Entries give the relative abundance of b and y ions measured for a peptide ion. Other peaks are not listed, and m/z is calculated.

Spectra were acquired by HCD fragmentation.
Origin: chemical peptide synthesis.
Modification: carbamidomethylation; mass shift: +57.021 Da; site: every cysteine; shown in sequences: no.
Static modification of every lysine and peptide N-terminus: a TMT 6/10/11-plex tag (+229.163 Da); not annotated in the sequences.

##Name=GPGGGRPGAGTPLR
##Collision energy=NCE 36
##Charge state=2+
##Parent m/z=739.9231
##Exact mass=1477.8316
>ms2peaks
- 1304.727, 220 b13+
- 1094.590, 50 b11+
- 936.521, 20 b9+
- 768.436, 569 y8+
- 711.410, 380 b6+
- 652.867, 260 b13++
- 596.831, 140 y13++
- 596.325, 40 b12++
- 555.309, 40 b5+
- 548.305, 20 y12++
- 547.799, 50 b11++
- 543.325, 40 y5+
- 498.287, 40 b4+
- 486.303, 30 y4+
- 468.764, 20 b9++
- 441.266, 30 b3+
- 385.256, 200 y3+
- 288.203, 30 y2+
- 287.192, 300 b1+
- 175.119, 999 y1+
//

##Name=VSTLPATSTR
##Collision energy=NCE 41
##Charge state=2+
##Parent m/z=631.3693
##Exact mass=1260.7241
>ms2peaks
- 986.572, 20 b8+
- 933.500, 609 y9+
- 899.540, 70 b7+
- 846.468, 130 y8+
- 798.492, 220 b6+
- 745.420, 160 y7+
- 727.455, 20 b5+
- 632.336, 430 y6+
- 630.402, 999 b4+
- 535.283, 20 y5+
- 517.318, 639 b3+
- 464.246, 60 y4+
- 416.271, 230 b2+
- 363.199, 90 y3+
- 329.239, 390 b1+
- 276.167, 60 y2+
- 175.119, 589 y1+
//

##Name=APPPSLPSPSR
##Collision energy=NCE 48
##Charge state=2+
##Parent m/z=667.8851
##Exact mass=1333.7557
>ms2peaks
- 1034.563, 270 y10+
- 937.510, 230 y9+
- 840.457, 509 y8+
- 743.405, 200 y7+
- 679.398, 80 b5+
- 656.373, 120 y6+
- 543.289, 719 y5+
- 469.259, 120 y9++
- 446.236, 60 y4+
- 420.732, 60 y8++
- 398.260, 240 b2+
- 359.204, 230 y3+
- 301.207, 999 b1+
- 272.148, 30 y5++
- 262.151, 30 y2+
- 175.119, 350 y1+
//

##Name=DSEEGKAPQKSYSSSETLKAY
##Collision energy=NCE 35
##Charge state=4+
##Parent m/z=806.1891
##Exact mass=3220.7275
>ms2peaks
- 1464.742, 100 y11+
- 1214.647, 200 y9+
- 1199.621, 100 b16++
- 1175.631, 100 b7+
- 1127.615, 200 y8+
- 1104.594, 100 b6+
- 1059.578, 200 y15++
- 1040.583, 200 y7+
- 1024.059, 300 y14++
- 959.853, 100 y20+++
- 953.551, 200 y6+
- 911.504, 100 y12++
- 887.828, 100 y18+++
- 879.504, 100 b10++
- 871.460, 200 b18+++
- 844.814, 200 y17+++
- 833.765, 400 b17+++
- 824.508, 400 y5+
- 800.083, 500 b16+++
- 757.069, 100 b15+++
- 747.336, 100 b5+
- 728.058, 200 b14+++
- 723.460, 300 y4+
- 700.875, 200 b9++
- 699.047, 400 b13+++
- 690.314, 500 b4+
- 670.037, 300 b12+++
- 615.682, 300 b11+++
- 610.376, 799 y3+
- 588.319, 899 b7++
- 586.672, 300 b10+++
- 561.272, 400 b3+
- 552.800, 999 b6++
- 432.229, 200 b2+
- 345.197, 799 b1+
//

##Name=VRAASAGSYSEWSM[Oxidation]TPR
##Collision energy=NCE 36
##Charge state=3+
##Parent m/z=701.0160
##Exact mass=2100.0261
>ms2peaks
- 1308.675, 260 b11+
- 1179.632, 180 b10+
- 1092.600, 120 b9+
- 1009.441, 210 y8+
- 929.537, 320 b8+
- 922.409, 150 y7+
- 864.914, 80 b14++
- 793.366, 260 y6+
- 791.397, 290 b13++
- 747.881, 210 b12++
- 654.841, 999 b11++
- 607.287, 300 y5+
- 590.320, 430 b10++
- 546.804, 380 b9++
- 520.255, 90 y4+
- 465.272, 480 b8++
- 421.756, 120 b7++
- 393.245, 120 b6++
- 373.219, 140 y3+
- 357.727, 100 b5++
- 272.172, 390 y2+
- 243.174, 60 b2++
- 175.119, 809 y1+
//

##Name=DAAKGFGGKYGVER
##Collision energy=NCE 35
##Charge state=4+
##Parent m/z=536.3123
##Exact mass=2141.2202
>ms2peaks
- 841.995, 20 b10++
- 828.485, 20 y11++
- 656.710, 999 b13+++
- 649.856, 120 y10++
- 623.315, 50 y5+
- 621.346, 30 y9++
- 613.696, 380 b12+++
- 600.017, 559 y13+++
- 581.835, 20 b8++
- 580.673, 559 b11+++
- 576.338, 120 y12+++
- 561.666, 140 b10+++
- 553.324, 60 b7++
- 552.659, 130 y11+++
- 547.811, 90 y8++
- 524.813, 110 b6++
- 519.301, 40 y7++
- 507.312, 420 b9+++
- 487.271, 50 b3+
- 460.251, 50 y4+
- 451.279, 130 b5++
- 422.768, 120 b4++
- 416.234, 60 b2+
- 345.197, 280 b1+
- 304.162, 30 y2+
- 175.119, 949 y1+
//

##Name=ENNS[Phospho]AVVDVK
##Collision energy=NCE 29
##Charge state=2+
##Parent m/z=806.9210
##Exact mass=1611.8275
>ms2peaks
- 1254.629, 20 y9+
- 1237.566, 50 b9+
- 1140.586, 30 y8+
- 1138.498, 150 b8+
- 1026.543, 10 y7+
- 1023.471, 80 b7+
- 924.403, 100 b6+
- 859.545, 240 y6+
- 788.508, 130 y5+
- 689.440, 260 y4+
- 590.371, 220 y3+
- 587.299, 140 b3+
- 475.344, 999 y2+
- 473.256, 110 b2+
- 376.276, 370 y1+
- 359.213, 190 b1+
//

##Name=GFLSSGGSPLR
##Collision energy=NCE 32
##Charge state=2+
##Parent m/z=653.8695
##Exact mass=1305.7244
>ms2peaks
- 1132.620, 380 b10+
- 1020.547, 200 y10+
- 1019.536, 30 b9+
- 922.483, 889 b8+
- 873.479, 330 y9+
- 835.451, 280 b7+
- 778.430, 130 b6+
- 760.395, 400 y8+
- 721.408, 130 b5+
- 673.363, 170 y7+
- 634.376, 200 b4+
- 586.331, 120 y6+
- 547.344, 290 b3+
- 510.777, 20 y10++
- 472.288, 20 y4+
- 434.260, 320 b2+
- 385.256, 140 y3+
- 287.192, 240 b1+
- 175.119, 999 y1+
//

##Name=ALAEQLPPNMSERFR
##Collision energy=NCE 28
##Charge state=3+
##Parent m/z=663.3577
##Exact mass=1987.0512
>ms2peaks
- 1133.552, 320 y9+
- 1036.499, 220 y8+
- 939.447, 50 y7+
- 907.477, 130 b14++
- 855.514, 480 b6+
- 844.433, 110 y14++
- 833.943, 40 b13++
- 787.891, 60 y13++
- 752.372, 50 y12++
- 742.430, 999 b5+
- 694.363, 30 y5+
- 687.851, 100 y11++
- 614.371, 569 b4+
- 567.280, 829 y9++
- 518.753, 140 y8++
- 485.328, 350 b3+
- 478.288, 40 y3+
- 414.291, 170 b2+
- 413.205, 40 y6++
- 322.187, 60 y2+
- 301.207, 130 b1+
- 239.648, 160 y3++
- 175.119, 360 y1+
//

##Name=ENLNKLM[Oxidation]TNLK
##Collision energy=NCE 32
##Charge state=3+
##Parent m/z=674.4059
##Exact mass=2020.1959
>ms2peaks
- 832.003, 250 y10++
- 704.450, 500 y4+
- 659.384, 500 b7++
- 603.403, 749 y3+
- 585.866, 999 b6++
- 529.324, 749 b5++
- 376.276, 500 y1+
- 359.213, 500 b1+
//

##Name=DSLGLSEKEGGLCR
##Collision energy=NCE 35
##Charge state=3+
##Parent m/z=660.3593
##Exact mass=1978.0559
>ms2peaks
- 1264.652, 50 y9+
- 1048.577, 30 y7+
- 931.493, 120 b7+
- 902.979, 320 b13++
- 822.964, 200 b12++
- 817.940, 509 y13++
- 802.451, 130 b6+
- 774.424, 150 y12++
- 766.422, 529 b11++
- 737.911, 150 b10++
- 717.882, 240 y11++
- 715.419, 280 b5+
- 709.401, 360 b9++
- 691.319, 170 y6+
- 689.372, 90 y10++
- 644.879, 270 b8++
- 632.829, 190 y9++
- 602.335, 689 b4+
- 589.313, 90 y8++
- 562.277, 679 y5+
- 545.313, 250 b3+
- 524.792, 410 y7++
- 505.255, 90 y4+
- 448.234, 50 y3+
- 432.229, 490 b2+
- 345.197, 879 b1+
- 335.150, 130 y2+
- 175.119, 999 y1+
//

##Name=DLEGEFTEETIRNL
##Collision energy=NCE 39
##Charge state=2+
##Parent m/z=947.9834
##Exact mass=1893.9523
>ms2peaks
- 1550.770, 80 y13+
- 1493.721, 10 b11+
- 1437.686, 70 y12+
- 1380.637, 30 b10+
- 1308.643, 100 y11+
- 1279.589, 60 b9+
- 1150.547, 80 b8+
- 1122.579, 80 y9+
- 1021.504, 70 b7+
- 975.511, 50 y8+
- 920.456, 160 b6+
- 882.436, 30 b13++
- 874.463, 50 y7+
- 825.415, 60 b12++
- 773.388, 400 b5+
- 745.420, 200 y6+
- 644.345, 160 b4+
- 616.378, 170 y5+
- 587.324, 310 b3+
- 515.330, 60 y4+
- 488.259, 10 y8++
- 458.281, 250 b2+
- 402.246, 90 y3+
- 345.197, 999 b1+
- 246.145, 40 y2+
- 132.102, 10 y1+
//